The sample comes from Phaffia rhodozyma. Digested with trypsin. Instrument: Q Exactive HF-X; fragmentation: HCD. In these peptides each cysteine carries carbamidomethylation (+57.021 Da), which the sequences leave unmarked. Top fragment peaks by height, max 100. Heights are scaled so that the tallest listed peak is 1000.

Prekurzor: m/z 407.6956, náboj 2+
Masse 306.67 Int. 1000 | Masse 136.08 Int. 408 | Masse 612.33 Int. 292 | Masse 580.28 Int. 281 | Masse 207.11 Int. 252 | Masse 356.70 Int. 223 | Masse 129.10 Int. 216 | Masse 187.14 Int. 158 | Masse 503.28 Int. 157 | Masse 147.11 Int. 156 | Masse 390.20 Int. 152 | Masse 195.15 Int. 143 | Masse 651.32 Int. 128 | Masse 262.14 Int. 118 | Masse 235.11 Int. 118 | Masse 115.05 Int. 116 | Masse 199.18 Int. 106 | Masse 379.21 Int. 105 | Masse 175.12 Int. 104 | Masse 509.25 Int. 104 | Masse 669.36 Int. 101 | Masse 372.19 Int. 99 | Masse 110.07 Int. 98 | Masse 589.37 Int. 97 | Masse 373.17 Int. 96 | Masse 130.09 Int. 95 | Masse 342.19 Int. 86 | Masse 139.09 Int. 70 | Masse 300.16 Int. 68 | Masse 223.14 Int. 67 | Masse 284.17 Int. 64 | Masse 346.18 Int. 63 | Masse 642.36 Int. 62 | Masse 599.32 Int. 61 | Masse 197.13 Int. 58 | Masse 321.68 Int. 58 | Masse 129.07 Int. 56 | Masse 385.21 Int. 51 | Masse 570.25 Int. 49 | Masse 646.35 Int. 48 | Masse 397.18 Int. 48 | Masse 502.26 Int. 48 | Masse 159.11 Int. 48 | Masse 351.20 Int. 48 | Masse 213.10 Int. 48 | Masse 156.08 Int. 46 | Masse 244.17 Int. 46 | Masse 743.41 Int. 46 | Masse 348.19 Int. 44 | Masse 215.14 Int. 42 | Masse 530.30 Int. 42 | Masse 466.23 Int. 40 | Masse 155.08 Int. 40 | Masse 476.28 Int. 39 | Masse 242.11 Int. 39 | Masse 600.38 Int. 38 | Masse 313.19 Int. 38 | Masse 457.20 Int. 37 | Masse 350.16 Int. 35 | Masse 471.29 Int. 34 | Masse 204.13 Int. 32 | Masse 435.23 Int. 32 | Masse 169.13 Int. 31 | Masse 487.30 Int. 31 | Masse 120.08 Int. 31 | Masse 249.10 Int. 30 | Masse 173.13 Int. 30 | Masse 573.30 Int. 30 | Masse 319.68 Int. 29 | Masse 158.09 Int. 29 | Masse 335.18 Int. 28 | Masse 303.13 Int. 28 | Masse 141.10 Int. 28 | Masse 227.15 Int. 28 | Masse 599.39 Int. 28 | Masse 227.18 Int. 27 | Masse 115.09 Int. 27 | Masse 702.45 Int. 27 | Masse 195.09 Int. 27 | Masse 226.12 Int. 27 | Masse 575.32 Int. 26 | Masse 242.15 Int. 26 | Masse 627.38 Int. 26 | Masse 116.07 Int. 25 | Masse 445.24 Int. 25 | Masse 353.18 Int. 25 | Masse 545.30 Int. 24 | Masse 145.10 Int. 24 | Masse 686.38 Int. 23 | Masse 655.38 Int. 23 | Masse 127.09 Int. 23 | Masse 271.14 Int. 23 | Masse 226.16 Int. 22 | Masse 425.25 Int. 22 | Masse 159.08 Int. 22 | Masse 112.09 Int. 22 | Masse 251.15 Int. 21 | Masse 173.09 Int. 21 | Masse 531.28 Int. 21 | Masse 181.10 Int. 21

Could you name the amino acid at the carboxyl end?
R, that is, arginine.

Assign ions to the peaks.
136.08 = immonium Y; 580.28 = y5; 207.11 = a2; 651.32 = y6; 235.11 = b2; 175.12 = y1; 509.25 = y4; 346.18 = y3; 158.09 = y1-NH3; 112.09 = immonium R-NH3

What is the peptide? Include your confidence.
YAAYGNR
Est. probability: 98%